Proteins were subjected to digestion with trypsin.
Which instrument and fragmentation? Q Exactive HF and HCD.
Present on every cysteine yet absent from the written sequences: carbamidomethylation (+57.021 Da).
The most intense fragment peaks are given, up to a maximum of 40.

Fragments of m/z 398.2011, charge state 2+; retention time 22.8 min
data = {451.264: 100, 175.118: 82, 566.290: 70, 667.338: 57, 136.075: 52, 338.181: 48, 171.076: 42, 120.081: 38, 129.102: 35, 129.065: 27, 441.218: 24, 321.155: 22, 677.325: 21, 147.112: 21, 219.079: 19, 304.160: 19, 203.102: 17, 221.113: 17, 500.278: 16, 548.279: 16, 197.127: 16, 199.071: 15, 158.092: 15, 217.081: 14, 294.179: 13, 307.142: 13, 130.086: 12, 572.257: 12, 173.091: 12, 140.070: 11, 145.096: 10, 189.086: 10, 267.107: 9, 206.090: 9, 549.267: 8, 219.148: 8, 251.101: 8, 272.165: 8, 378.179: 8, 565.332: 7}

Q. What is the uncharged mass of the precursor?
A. (m/z − 1.00728) × 2 = 794.388 Da.

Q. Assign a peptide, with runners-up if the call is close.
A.
#1 GATDLYR 0.99

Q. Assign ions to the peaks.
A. 451.26 y3+, 175.12 y1+, 566.29 y4+, 667.34 y5+, 136.08 Y immonium, 338.18 y2+, 129.07 b2+, 321.16 y2-NH3+, 548.28 y4-H2O+, 199.07 internal TD-H2O, 158.09 y1-NH3+, 217.08 internal TD, 173.09 internal AT, 145.10 internal AT-CO, 189.09 internal TD-CO, 549.27 y4-NH3+

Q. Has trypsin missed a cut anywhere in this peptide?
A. Zero missed sites.